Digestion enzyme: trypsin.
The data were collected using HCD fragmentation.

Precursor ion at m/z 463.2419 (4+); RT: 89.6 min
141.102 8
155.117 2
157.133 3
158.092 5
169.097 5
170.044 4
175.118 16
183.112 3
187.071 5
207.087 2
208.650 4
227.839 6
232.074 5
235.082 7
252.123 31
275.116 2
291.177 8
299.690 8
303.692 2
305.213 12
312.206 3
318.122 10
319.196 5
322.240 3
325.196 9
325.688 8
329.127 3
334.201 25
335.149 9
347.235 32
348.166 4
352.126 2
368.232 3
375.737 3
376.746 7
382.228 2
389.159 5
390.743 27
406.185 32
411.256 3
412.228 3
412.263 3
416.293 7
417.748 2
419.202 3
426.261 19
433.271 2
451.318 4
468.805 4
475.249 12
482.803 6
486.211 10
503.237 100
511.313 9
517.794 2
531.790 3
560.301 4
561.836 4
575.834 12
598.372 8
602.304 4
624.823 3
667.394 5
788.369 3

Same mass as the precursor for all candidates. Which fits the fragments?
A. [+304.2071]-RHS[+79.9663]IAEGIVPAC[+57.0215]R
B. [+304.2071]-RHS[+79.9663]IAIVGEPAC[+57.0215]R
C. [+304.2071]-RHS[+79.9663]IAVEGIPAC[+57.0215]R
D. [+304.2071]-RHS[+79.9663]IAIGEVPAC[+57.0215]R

D; [+304.2071]-RHS[+79.9663]IAIGEVPAC[+57.0215]R.

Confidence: 99%
Assignments:
internal-PA-CO: 141.102
y1-NH3: 158.092
internal-PA: 169.097
y1: 175.118
internal-GE: 187.071
internal-AC[+57.0215]: 232.074
y4^2: 252.123
b2-NH3^2: 291.177
b2^2: 299.690
cleaved tag: 305.213
y2-NH3: 318.122
internal-PAC[+57.0215]: 329.127
b3-H3PO4^2: 334.201
y2: 335.149
y12^4: 348.166
internal-S[+79.9663]IA: 352.126
y3-NH3: 389.159
b4-H3PO4^2: 390.743
y3: 406.185
b5-H3PO4^2: 426.261
b5^2: 475.249
b6-H3PO4^2: 482.803
y4-NH3: 486.211
y4: 503.237
b7-H3PO4^2: 511.313
b6^2: 531.790
b7^2: 560.301
b8-H3PO4^2: 575.834
b2: 598.372
y5: 602.304
b8^2: 624.823
b3-H3PO4: 667.394
y7: 788.369